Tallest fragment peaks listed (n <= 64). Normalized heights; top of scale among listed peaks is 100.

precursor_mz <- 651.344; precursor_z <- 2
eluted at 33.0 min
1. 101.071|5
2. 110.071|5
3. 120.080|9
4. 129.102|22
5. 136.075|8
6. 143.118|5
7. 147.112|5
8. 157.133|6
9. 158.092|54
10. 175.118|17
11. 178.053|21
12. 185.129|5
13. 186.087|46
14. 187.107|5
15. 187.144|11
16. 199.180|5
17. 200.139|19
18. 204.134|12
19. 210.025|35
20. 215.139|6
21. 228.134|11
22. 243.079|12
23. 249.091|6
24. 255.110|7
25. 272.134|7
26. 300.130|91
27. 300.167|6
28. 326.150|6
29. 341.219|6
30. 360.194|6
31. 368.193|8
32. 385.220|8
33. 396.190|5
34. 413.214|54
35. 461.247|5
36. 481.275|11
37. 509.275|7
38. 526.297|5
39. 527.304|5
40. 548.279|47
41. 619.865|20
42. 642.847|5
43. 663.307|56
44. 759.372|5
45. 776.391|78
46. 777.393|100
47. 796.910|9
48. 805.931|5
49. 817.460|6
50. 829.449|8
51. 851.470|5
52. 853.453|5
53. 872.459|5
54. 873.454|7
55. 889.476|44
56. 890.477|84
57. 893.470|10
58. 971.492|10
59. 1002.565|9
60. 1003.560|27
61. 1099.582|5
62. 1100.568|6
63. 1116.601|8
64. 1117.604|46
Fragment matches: 175.118 y1 +R, 461.247 y4 +TGQ, 548.279 y5 +S, 663.307 y6 +D, 776.391 y7 +I, 889.476 y8 +L, 1002.565 y9 +L, 1116.601 y10 +N, 186.087 b2 +[Carbamidomethyl]-GA, 300.130 b3 +N, 413.214 b4 +L, 526.297 b5 +L, 1099.582 y10-NH3, 396.190 b4-NH3, 509.275 b5-NH3, 158.092 a2, 272.134 a3, 385.220 a4, 200.139 int NL-CO, 228.134 int NL, 341.219 int NLL, 101.071 immonium Q
Proposed peptide: [Carbamidomethyl]-GANLLIDSTGQR
Confidence: moderate, 70%
Other contenders: n/a

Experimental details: Taxonomy: Mus musculus. Experimental condition: material: keratinocytes; genotype: Cre-inducible TurboID-MAP3K1 transgenic. The proteins had been digested by trypsin. Measured on Orbitrap Eclipse (HCD).